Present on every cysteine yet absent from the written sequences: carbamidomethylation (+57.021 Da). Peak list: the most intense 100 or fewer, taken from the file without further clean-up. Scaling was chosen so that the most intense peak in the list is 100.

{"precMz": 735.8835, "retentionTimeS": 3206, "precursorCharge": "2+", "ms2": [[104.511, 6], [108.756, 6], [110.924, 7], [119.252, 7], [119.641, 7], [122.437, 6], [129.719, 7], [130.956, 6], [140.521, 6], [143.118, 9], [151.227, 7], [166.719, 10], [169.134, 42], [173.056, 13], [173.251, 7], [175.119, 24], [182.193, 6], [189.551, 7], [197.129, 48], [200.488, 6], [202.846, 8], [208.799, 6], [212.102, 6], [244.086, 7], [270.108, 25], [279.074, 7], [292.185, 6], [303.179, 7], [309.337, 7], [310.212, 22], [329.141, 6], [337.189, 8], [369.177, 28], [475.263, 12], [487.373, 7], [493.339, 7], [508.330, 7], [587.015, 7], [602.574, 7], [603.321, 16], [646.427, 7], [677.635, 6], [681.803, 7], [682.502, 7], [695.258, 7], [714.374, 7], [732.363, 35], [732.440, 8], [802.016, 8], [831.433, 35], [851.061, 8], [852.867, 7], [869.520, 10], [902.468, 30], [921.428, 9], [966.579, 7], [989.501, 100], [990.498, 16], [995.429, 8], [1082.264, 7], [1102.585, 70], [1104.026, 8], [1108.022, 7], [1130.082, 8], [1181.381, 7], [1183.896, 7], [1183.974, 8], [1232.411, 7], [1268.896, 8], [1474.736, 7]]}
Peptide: (+43.01)-EPVISAVEQTAQR, 99%
Mods: carbamylation on the N-terminus
Formula: C61H103N19O23
Calculated mass: 1469.7474 Da
Mass error: +3.4 ppm
Explained intensity: 58%
Backbone bonds with an ion: 11 of 12
Protein: Titin (TTN, Q8WZ42)
Residues: 440-452
Species: Homo sapiens
Order not fixed by the main ion series: T10-A11
Fragment ions: y1 = 175.119; y2 = 303.179; y4 = 475.263; y5 = 603.321; y6 = 732.363; y7 = 831.433; y8 = 902.468; y9 = 989.501; y10 = 1102.585; b1 = 173.056; b2 = 270.108; b3 = 369.177; internal PV-CO = 169.134; internal PV = 197.129; internal PVI = 310.212; y9 isotope = 990.498

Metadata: Organism: Homo sapiens. Conditions of this sample: clinical group: histologically normal; time: adult; material: esophagus; extract: basic reversed-phase peptide fractionation; method: basic reversed-phase fractionation, LTQ Orbitrap Velos; fraction: 15. The protease used was trypsin. Fragmentation | HCD.